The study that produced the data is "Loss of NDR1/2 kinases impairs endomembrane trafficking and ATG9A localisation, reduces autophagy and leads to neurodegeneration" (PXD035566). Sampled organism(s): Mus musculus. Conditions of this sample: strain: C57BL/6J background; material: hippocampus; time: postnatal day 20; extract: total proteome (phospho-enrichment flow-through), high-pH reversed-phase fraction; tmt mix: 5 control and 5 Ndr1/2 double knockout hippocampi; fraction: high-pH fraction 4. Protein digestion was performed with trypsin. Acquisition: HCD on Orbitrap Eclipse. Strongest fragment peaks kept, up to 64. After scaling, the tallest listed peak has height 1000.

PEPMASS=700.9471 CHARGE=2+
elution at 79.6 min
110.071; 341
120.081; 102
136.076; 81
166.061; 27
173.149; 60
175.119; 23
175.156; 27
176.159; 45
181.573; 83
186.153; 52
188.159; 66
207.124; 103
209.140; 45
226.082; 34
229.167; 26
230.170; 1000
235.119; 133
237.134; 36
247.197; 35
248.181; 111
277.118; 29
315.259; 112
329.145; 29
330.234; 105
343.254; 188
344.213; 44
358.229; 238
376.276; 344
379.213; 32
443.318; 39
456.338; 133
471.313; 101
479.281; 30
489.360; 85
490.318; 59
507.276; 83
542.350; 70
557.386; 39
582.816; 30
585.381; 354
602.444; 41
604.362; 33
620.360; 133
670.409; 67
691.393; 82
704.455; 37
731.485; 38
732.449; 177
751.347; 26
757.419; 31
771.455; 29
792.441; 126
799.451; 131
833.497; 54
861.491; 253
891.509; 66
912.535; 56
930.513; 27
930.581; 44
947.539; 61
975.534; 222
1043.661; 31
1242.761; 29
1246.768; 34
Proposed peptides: {"(tmt)-QIAQEIIK(tmt)": "99%"}
Modified residues: a TMT 6/10/11-plex tag on the N-terminus and a TMT 6/10/11-plex tag on K8; Formula: C58[13C]8H115N13[15N]2O17; Calculated monoisotopic mass: 1399.8804 Da; Matched intensity: 38%; Backbone bonds with an ion: 7 of 7; From protein: Kinase suppressor of Ras 1 (Ksr1, Q61097); Protein's organism: Mus musculus
Peak labels:
  230.170 tag ion
  329.145 internal-AQE
  330.234 a1
  358.229 b1
  376.276 y1
  443.318 a2
  471.313 b2
  489.360 y2
  542.350 b3
  602.444 y3
  670.409 b4
  731.485 y4
  771.455 a5
  799.451 b5
  912.535 b6
  930.581 y6
  1043.661 y7
Another precursor seems to contribute: (tmt)-ILEFENPHVTSNNK(tmt), charge 3, m/z 700.72; its peaks: b2 456.338, y2 490.318, b3 585.381, y3 604.362, y4 691.393, b4 732.449, y5 792.441, b5 861.491, y6 891.509, b6 975.534